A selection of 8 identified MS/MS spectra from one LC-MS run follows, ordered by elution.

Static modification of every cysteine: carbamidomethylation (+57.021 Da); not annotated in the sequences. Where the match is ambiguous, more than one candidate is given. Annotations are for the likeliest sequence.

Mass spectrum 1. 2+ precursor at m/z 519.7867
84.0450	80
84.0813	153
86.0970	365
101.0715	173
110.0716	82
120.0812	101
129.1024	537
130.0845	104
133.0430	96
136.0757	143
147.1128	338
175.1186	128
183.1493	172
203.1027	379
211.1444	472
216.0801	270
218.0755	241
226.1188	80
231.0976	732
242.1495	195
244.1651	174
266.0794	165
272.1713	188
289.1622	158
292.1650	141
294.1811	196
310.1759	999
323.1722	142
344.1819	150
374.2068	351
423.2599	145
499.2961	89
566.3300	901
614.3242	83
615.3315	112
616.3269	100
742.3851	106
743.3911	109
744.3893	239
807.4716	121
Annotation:
147.1128 → y1 +K
244.1651 → y2 +P
566.3300 → y5 +PPQ
807.4716 → y7 +LQ
231.0976 → b2 +TE
344.1819 → b3 +L
129.1024 → y1-H2O
130.0845 → y1-NH3
203.1027 → a2
323.1722 → internal-QPP
84.0450 → Imm-E-H2O
84.0813 → Imm-K-NH3
86.0970 → Imm-L/I
101.0715 → Imm-Q
Peptide: TELQPPQPK isolated at M+1
How sure: firm
Source protein: Chitin-binding type-2 domain-containing protein (PSYICH_LOCUS1963, A0A9P0G3C1)

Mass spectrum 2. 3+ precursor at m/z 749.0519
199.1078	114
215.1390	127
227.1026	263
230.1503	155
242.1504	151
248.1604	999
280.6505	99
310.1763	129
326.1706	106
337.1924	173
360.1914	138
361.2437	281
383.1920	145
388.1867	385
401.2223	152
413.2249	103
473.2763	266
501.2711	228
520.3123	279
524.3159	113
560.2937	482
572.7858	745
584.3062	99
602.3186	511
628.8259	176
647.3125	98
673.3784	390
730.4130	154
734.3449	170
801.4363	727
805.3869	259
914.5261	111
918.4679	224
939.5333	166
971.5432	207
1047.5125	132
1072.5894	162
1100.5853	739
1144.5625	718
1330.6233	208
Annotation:
248.1604 → y2 +TK
647.3125 → y5 +HDF
734.3449 → y6 +S
805.3869 → y7 +A
918.4679 → y8 +L
1047.5125 → y9 +E
1144.5625 → y10 +P
572.7858 → y10++
1330.6233 → y12 +GE
413.2249 → b4
560.2937 → b5 +F
280.6505 → b5++
673.3784 → b6 +I
337.1924 → b6++
801.4363 → b7 +Q
401.2223 → b7++
914.5261 → b8 +L
971.5432 → b9 +G
1100.5853 → b10 +E
230.1503 → y2-H2O
1072.5894 → a10
199.1078 → internal-EP-CO
227.1026 → internal-EP
242.1504 → internal-IQ
Peptide: RGQAFIQLGEPELASHDFTK isolated at M+1
How sure: firm
Source protein: peptidylprolyl isomerase (PSYICH_LOCUS13431, A0A9P0D420)

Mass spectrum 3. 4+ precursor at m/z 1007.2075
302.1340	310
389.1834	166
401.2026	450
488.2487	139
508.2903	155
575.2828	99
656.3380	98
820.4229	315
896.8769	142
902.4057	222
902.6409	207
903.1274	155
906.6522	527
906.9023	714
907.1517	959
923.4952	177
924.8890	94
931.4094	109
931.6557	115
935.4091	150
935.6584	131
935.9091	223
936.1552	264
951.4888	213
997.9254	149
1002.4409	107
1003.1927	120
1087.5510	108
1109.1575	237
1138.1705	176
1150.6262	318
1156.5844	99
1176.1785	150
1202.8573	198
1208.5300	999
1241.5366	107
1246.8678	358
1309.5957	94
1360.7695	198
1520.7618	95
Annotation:
508.2903 → y4
923.4952 → y8
1150.6262 → y11 +GGI
1360.7695 → y13 +PI
1520.7618 → y14 +C
951.4888 → y17++ +PHF
1087.5510 → y20++ +SGK
1109.1575 → y29+++
1138.1705 → y30+++ +S
1176.1785 → y31+++ +N
1208.5300 → y32+++ +P
1246.8678 → y33+++ +D
935.4091 → y33++++
401.2026 → b4
1002.4409 → precursor-NH3++++
302.1340 → internal-SVD
935.6584 → y33++++ isotope
935.9091 → y33++++ 2nd isotope
936.1552 → y33++++ 3rd isotope
Peptide: VSVDPNSGCNSCEFCHSGKPHFCPIGGISNTIGIYR isolated at M+2
How sure: good
Source protein: Enoyl reductase (ER) domain-containing protein (PSYICH_LOCUS8533, A0A9P0CY39)

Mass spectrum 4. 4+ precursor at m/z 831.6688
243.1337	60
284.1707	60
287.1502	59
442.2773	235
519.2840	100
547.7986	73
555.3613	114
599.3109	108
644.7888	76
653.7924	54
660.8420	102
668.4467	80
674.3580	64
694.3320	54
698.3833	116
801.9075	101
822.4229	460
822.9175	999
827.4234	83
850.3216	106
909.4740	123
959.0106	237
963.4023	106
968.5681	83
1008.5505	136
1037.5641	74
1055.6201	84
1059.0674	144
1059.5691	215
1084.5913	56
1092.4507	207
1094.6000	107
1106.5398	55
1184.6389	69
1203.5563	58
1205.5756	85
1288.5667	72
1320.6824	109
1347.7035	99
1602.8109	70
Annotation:
284.1707 → y2 +HK
599.3109 → y5 +SDI
698.3833 → y6 +V
827.4234 → y7 +E
1037.5641 → y9 +PL
519.2840 → y9++
1094.6000 → y10 +G
547.7986 → y10++
1320.6824 → y12 +PE
660.8420 → y12++
1602.8109 → y15 +PGQ
801.9075 → y15++
909.4740 → y17++ +SK
959.0106 → y18++ +V
1008.5505 → y19++ +V
1059.0674 → y20++ +T
850.3216 → b7
963.4023 → b8 +I
1092.4507 → b9 +E
1288.5667 → b11-H2O
243.1337 → internal-EI
1059.5691 → y20++ isotope
Peptide: YGQDQEEIEITVVSKPGQPEGPLEVSDIHK isolated at M+2
How sure: firm
Source protein: non-specific serine/threonine protein kinase (PSYICH_LOCUS4557, A0A9P0CR31)

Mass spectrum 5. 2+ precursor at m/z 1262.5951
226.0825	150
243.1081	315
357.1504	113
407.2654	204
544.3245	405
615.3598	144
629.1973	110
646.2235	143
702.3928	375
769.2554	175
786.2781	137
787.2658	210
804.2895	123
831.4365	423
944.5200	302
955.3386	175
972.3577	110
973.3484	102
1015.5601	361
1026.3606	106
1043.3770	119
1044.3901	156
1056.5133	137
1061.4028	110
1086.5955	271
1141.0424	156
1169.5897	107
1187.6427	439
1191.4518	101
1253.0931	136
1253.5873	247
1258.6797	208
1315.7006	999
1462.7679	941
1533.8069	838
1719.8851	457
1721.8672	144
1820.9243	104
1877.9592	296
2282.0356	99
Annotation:
407.2654 → y3 +FIK
544.3245 → y4 +H
615.3598 → y5 +A
702.3928 → y6 +S
831.4365 → y7 +E
944.5200 → y8 +I
1015.5601 → y9 +A
1086.5955 → y10 +A
1187.6427 → y11 +T
1258.6797 → y12 +A
1315.7006 → y13 +G
1462.7679 → y14 +F
1533.8069 → y15 +A
1719.8851 → y16 +W
1820.9243 → y17 +T
1877.9592 → y18 +G
1141.0424 → y22++
243.1081 → b2 +NQ
357.1504 → b4 +GG
646.2235 → b6 +CE
804.2895 → b8 +GT
1061.4028 → b10 +WA
226.0825 → b2-NH3
629.1973 → b6-NH3
786.2781 → b8-H2O
787.2658 → b8-NH3
972.3577 → b9-H2O
973.3484 → b9-NH3
1044.3901 → b10-NH3
1191.4518 → b11-NH3
1253.0931 → precursor-H2O++
1253.5873 → precursor-NH3++
Peptide: NQGGCEGTWAFGATAAIESAHFIK isolated at M+1
How sure: firm
Source protein: Uncharacterized protein (PSYICH_LOCUS6375, A0A9P0CXR4)

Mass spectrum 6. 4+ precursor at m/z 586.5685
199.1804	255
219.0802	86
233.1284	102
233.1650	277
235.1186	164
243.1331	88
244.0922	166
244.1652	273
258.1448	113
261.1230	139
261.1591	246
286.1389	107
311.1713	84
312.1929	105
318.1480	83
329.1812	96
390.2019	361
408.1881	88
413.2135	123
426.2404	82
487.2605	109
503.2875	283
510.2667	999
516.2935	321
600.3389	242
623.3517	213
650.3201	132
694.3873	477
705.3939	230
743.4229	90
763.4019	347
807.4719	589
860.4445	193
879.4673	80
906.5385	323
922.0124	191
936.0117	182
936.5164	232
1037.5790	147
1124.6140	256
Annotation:
413.2135 → y3 +HEK
510.2667 → y4 +P
623.3517 → y5 +L
694.3873 → y6 +A
807.4719 → y7 +I
906.5385 → y8 +V
1037.5790 → y9 +M
1124.6140 → y10 +S
261.1591 → b2 +FL
390.2019 → b3 +E
503.2875 → b4 +L
600.3389 → b5 +P
763.4019 → b6 +Y
258.1448 → y2-H2O
233.1650 → a2
219.0802 → internal-SM
233.1284 → internal-PY-CO
235.1186 → internal-PH
243.1331 → internal-LE
244.0922 → internal-ADG
261.1230 → internal-PY
286.1389 → internal-VAD
318.1480 → internal-SMV
Peptide: FLELPYVADGLSMVIALPHEK isolated at M+1
How sure: firm
Source protein: Serpin domain-containing protein (PSYICH_LOCUS8965, A0A9P0GFL0)

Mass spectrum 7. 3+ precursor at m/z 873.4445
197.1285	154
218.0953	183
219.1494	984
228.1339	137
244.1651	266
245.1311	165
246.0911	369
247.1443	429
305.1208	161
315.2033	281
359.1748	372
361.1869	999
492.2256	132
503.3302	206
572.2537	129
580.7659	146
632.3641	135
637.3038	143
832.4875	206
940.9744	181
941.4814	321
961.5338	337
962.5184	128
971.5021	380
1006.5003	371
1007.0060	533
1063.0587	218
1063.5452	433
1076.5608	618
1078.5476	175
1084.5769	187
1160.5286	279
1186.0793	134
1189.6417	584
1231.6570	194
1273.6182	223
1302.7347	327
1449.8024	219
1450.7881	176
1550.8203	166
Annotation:
503.3302 → y4
632.3641 → y5 +E
832.4875 → y7 +SL
961.5338 → y8 +E
1076.5608 → y9 +D
1189.6417 → y10 +L
1302.7347 → y11 +L
1449.8024 → y12 +F
1550.8203 → y13 +T
940.9744 → y16++ +NDT
1006.5003 → y17++ +M
1063.0587 → y18++ +L
247.1443 → b2 +FV
361.1869 → b3 +N
492.2256 → b4 +M
219.1494 → a2
218.0953 → internal-NM-CO
245.1311 → internal-ML
246.0911 → internal-NM
359.1748 → internal-NML
941.4814 → y16++ isotope
1007.0060 → y17++ isotope
Peptide: FVNMLMNDTTFLLDESLESLKR isolated at M+2
How sure: good
Other candidates: FVNMLMN[+0.9840]DTTFLLDESLESLKR isolated at M+1 (speculative)
Either deamidation, or the instrument picked a heavier isotope.
Source protein: Ubiquitin conjugation factor E4 B (PSYICH_LOCUS10568, A0A9P0CV37)

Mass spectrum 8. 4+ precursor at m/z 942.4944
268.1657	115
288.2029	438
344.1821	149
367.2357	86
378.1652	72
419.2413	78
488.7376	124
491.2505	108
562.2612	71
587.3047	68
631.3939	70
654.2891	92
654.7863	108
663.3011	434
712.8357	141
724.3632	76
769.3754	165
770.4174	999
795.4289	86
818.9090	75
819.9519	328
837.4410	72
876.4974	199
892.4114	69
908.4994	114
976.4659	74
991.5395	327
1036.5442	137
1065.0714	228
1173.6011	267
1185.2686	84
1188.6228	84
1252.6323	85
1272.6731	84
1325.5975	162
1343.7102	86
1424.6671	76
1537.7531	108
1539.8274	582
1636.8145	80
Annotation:
288.2029 → y2 +IR
724.3632 → y6
837.4410 → y7 +L
1036.5442 → y9 +QA
1173.6011 → y10 +H
587.3047 → y10++
1272.6731 → y11 +V
1343.7102 → y12 +A
1539.8274 → y14 +PV
770.4174 → y14++
819.9519 → y15++ +V
876.4974 → y16++ +L
991.5395 → y18++ +TE
1065.0714 → y19++ +F
631.3939 → b6
1188.6228 → b11
1537.7531 → b14 +FSD
769.3754 → b14++
1636.8145 → b15 +V
818.9090 → b15++
268.1657 → internal-PVA
344.1821 → internal-TEL
367.2357 → internal-VPVA
378.1652 → internal-FTE
419.2413 → internal-PLAH
491.2505 → internal-FTEL
Peptide: VLPLAHPMSQNFSDVFTELVPVAVHQALASYDIR isolated at M+2
How sure: good
Source protein: BRO1 domain-containing protein (PSYICH_LOCUS7960, A0A9P0CPY3)

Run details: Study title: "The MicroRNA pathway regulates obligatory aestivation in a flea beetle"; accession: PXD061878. The sample was prepared from Psylliodes chrysocephalus. Digestion of the proteins employed trypsin. Peptides were fragmented with HCD and the spectra were recorded on Q Exactive.